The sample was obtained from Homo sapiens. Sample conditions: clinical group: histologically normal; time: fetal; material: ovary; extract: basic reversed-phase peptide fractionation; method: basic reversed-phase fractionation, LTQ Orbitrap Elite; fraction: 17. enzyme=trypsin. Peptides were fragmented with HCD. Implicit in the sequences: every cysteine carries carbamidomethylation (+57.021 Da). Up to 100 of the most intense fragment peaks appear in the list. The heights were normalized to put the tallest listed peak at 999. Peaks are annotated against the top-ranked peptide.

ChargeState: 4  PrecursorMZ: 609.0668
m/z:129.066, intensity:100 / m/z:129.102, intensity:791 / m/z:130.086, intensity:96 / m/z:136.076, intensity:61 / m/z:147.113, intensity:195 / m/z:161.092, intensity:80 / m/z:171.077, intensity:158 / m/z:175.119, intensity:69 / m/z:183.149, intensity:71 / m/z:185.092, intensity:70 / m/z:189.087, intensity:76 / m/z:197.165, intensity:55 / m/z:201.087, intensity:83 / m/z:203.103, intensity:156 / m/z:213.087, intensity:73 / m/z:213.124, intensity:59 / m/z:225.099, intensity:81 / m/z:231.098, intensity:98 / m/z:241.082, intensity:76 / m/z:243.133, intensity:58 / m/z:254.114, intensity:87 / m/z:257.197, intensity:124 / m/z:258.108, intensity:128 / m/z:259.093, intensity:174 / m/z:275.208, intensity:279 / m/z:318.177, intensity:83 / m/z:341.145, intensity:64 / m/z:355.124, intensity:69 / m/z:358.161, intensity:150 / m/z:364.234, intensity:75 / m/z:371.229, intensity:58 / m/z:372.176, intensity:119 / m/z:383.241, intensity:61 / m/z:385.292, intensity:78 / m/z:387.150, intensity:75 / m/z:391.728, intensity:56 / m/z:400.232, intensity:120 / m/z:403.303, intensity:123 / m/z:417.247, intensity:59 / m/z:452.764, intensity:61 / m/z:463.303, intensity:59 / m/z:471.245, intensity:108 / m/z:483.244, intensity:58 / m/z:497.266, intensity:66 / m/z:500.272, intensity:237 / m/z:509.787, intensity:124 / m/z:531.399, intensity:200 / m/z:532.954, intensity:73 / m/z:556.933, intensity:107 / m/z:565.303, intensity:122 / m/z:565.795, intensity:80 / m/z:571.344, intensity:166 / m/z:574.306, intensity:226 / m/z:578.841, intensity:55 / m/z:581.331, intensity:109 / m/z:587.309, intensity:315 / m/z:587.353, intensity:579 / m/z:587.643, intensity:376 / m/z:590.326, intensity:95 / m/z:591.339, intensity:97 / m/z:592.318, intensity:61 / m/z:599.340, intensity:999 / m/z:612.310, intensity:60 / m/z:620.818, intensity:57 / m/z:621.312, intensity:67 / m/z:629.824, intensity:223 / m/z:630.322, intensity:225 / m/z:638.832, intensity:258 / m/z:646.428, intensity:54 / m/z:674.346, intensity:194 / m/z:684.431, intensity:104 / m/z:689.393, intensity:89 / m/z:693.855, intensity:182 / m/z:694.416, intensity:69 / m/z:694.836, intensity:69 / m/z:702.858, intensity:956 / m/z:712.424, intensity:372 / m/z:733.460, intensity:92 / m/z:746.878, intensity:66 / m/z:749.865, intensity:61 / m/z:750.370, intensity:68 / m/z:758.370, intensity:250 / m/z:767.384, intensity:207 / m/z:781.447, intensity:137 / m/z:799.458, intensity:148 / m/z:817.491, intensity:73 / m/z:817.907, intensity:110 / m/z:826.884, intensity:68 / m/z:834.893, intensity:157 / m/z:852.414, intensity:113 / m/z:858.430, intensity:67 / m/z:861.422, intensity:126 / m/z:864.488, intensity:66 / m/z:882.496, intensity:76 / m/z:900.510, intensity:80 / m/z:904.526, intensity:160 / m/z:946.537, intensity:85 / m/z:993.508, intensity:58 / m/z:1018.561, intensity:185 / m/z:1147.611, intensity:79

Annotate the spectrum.
y_1+ +K 147.113 | y_2+ +K 275.208 | y_3+ +K 403.303 | y_4+ +K 531.399 | y_5+ +D 646.428 | y_6+ +S 733.460 | y_8+ +GN 904.526 | y_8++ 452.764 | y_9+ +N 1018.561 | y_9++ 509.787 | y_10+ +E 1147.611 | y_10++ 574.306 | y_11++ +E 638.832 | y_12++ +A 674.346 | y_13++ +G 702.858 | y_14++ +E 767.384 | y_15++ +T 817.907 | y_16++ +S 861.422 | y_17+++ +L 612.310 | b_3+ +KLE 371.229 | b_4+ +E 500.272 | b_5+ +V 599.340 | b_6+ +L 712.424 | b_7+ +S 799.458 | b_7++ 400.232 | b_8+ +T 900.510 | y_1-H2O+ 129.102 | y_1-NH3+ 130.086 | y_2-H2O+ 257.197 | y_3-H2O+ 385.292 | y_10-H2O++ 565.303 | y_10-NH3++ 565.795 | y_11-H2O++ 629.824 | y_11-NH3++ 630.322 | y_13-H2O++ 693.855 | y_14-H2O++ 758.370 | y_16-H2O++ 852.414 | b_4-NH3+ 483.244 | b_5-H2O+ 581.331 | b_6-H2O+ 694.416 | b_7-H2O+ 781.447 | b_8-H2O+ 882.496 | a_5+ 571.344 | a_6+ 684.431 | internal GA 129.066 | internal ST-CO 161.092 | internal ST-H2O 171.077 | internal ST 189.087 | internal AE 201.087 | internal TE-CO 203.103 | internal TE-H2O 213.087 | internal TE 231.098 | internal EE-H2O 241.082 | internal LE 243.133 | internal EGA 258.108 | internal EE 259.093 | internal EEV 358.161 | internal LEE 372.176 | internal EGAE 387.150 | internal LEEV 471.245

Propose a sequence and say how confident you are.
KLEEVLSTEGAEENGNSDKKKK [near certain]

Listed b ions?
b3, b4, b5, b6, b7 and b8.

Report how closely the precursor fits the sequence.
Taking 609.0671 as the calculated m/z, the error equals -0.6 ppm.

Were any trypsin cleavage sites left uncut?
The chain stayed uncut after K1, K19, K20 and K21, which makes 4.